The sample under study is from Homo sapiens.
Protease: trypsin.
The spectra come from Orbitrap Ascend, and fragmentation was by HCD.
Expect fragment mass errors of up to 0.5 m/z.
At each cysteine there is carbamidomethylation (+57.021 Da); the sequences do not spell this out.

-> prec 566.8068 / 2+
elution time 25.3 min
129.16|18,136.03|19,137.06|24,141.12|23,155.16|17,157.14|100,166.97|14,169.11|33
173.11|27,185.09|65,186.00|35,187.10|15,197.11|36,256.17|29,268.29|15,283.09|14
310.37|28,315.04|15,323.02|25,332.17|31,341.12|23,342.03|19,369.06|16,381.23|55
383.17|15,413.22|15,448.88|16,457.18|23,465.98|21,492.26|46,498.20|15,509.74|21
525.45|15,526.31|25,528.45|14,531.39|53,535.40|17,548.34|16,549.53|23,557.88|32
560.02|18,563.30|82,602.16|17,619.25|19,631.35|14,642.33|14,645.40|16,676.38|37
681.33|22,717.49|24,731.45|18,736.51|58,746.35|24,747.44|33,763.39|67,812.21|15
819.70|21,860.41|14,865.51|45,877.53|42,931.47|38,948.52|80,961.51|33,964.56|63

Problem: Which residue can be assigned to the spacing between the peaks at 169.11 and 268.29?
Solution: Gap of 99.18 observed, consistent with residue mass 99.07 for valine (V).

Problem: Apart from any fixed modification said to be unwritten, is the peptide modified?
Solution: Yes. To report: a heavy SILAC label on K11.

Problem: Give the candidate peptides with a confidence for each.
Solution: APVEGIGQPEK[Label:13C(6)15N(2)] (prob. 0.99)

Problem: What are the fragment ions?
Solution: 137.06 is y1-H2O; 141.12 is a2; 155.16 is y1; 169.11 is b2; 268.29 is b3; 381.23 is y3; 531.39 is y10++; 548.34 is y5-H2O; 557.88 is precursor-H2O++; 736.51 is y7; 865.51 is y8; 961.51 is b10-NH3; 964.56 is y9

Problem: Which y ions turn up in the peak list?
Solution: y1, y3, y7, y8, y9 and y10.

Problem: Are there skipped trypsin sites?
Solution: There are none.

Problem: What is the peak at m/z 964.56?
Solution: m/z: 964.56 | Ion: y9 | Description: the last 9 residues (VEGIGQPEK), charge 1+

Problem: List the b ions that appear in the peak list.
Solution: b2 and b3.